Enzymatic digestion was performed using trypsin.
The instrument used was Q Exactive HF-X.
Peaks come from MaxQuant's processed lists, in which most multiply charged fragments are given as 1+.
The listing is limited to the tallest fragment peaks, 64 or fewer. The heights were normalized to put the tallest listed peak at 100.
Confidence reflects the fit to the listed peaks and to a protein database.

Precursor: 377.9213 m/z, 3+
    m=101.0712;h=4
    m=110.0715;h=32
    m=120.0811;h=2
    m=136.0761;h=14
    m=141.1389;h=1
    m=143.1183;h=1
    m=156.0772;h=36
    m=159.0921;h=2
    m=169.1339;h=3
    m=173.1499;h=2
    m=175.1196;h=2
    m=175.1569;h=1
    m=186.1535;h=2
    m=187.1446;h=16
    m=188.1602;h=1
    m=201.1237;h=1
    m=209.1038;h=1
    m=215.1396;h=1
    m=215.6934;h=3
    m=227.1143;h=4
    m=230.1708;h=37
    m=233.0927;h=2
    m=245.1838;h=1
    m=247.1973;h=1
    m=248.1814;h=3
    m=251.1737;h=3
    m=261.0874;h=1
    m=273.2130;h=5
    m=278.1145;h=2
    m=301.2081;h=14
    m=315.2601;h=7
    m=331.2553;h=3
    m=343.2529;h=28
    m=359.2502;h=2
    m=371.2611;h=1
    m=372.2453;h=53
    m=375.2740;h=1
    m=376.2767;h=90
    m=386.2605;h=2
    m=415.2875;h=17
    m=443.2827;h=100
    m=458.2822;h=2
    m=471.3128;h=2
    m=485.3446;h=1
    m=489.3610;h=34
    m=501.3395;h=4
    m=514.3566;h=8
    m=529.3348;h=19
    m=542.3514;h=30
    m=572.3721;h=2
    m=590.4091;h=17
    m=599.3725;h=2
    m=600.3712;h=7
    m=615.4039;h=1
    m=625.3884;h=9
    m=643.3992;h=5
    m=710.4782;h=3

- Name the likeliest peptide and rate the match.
  [TMT6plex]-AAAVTLK[TMT6plex]
Certainty: 95%

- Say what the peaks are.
  b(3): 443.2827
y(1): 376.2767
b(2): 372.2453
intact tag: 230.1708
y(2): 489.3610
b(4): 542.3514
y(3): 590.4091
a(3): 415.2875
int TL-CO: 187.1446
b(1): 301.2081
b(5)-H2O: 625.3884
a(4): 514.3566
b(5): 643.3992
a(1): 273.2130
y(1)-NH3: 359.2502
y(2)(2+): 245.1838
a(5): 615.4039
int TL: 215.1396
int VT: 201.1237

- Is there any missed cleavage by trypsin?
  Zero.

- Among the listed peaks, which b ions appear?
  b1, b2, b3, b4 and b5.

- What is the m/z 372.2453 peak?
  Peak m/z 372.2453 -> b(2): the first 2 residues (AA), charge 1+.